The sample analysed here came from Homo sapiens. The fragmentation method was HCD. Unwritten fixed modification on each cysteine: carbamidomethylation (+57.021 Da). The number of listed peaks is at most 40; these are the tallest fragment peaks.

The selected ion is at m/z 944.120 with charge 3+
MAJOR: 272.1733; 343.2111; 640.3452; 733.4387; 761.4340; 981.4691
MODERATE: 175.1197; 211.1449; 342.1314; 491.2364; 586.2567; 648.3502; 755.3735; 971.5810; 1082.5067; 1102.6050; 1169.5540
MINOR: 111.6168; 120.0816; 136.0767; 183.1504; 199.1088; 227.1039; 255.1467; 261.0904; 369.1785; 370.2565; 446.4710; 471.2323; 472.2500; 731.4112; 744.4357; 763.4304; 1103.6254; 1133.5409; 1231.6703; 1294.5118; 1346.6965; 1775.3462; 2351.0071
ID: RGAIYSIPIMEDGGGGSSTPEDPAEAPR - 99%
Modified residues: none
Backbone bonds with an ion: 15 of 27
Organism: Homo sapiens
Identified fragments:
| m/z | ion |
|---|---|
| 175.1197 | y(1) |
| 272.1733 | y(2) |
| 343.2111 | y(3) |
| 472.2500 | y(4) |
| 640.3452 | y(6) |
| 755.3735 | y(7) |
| 981.4691 | y(9) |
| 491.2364 | y(9)^2 |
| 1082.5067 | y(10) |
| 1169.5540 | y(11) |
| 648.3502 | b(6) |
| 761.4340 | b(7) |
| 971.5810 | b(9) |
| 1102.6050 | b(10) |
| 1231.6703 | b(11) |
| 1346.6965 | b(12) |
| 255.1467 | y(2)-NH3 |
| 369.1785 | y(7)-H2O^2 |
| 733.4387 | a(7) |
| 183.1504 | internal IP-CO |
| 199.1088 | internal TP |
| 211.1449 | internal IP |
| 227.1039 | internal PE |
| 261.0904 | internal ME |
| 342.1314 | internal PED |
| 471.2323 | internal PIME |
| 586.2567 | internal PIMED |
| 136.0767 | Imm-Y |